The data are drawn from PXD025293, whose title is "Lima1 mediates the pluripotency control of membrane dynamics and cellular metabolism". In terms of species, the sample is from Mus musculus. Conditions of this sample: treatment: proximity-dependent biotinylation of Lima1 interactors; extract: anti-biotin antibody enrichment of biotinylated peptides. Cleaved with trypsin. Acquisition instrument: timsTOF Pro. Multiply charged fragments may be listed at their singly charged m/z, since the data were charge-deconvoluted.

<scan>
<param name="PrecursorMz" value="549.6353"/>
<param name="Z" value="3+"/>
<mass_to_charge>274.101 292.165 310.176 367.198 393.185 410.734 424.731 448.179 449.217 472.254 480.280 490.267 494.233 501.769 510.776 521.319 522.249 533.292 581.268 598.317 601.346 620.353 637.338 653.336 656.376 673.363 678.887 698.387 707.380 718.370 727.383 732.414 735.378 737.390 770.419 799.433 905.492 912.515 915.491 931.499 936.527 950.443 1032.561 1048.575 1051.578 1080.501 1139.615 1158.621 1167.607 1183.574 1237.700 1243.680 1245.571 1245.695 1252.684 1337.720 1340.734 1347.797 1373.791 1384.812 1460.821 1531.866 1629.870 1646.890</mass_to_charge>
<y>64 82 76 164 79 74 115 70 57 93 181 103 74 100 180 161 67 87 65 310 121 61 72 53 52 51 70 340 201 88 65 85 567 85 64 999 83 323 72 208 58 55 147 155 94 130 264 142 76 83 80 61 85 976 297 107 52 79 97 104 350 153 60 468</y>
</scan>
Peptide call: DASKPVHLTAFLGYK (confident, 99%)
Elemental formula: C77H119N19O21
Calculated monoisotopic mass: 1645.8828 Da
Error: +0.8 ppm
Share of listed intensity explained: 64%
Bonds covered: 12 of 14
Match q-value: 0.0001
Neutral mass: 1645.884 Da
Order not shown by the fragments: P5-V6, Y14-K15
What each peak is: 310.176 y2, 367.198 y3, 480.280 y4, 698.387 y6, 799.433 y7, 912.515 y8, 1245.695 y11, 1373.791 y12, 1460.821 y13, 1531.866 y14, 274.101 b3, 598.317 b6, 735.378 b7, 424.731 b8^2, 510.776 b10^2, 1167.607 b11, 1337.720 b13, 292.165 y2-H2O, 678.887 y12-NH3^2, 931.499 b9-H2O, 501.769 b10-H2O^2, 707.380 a7, 1139.615 a11, 1646.890 parent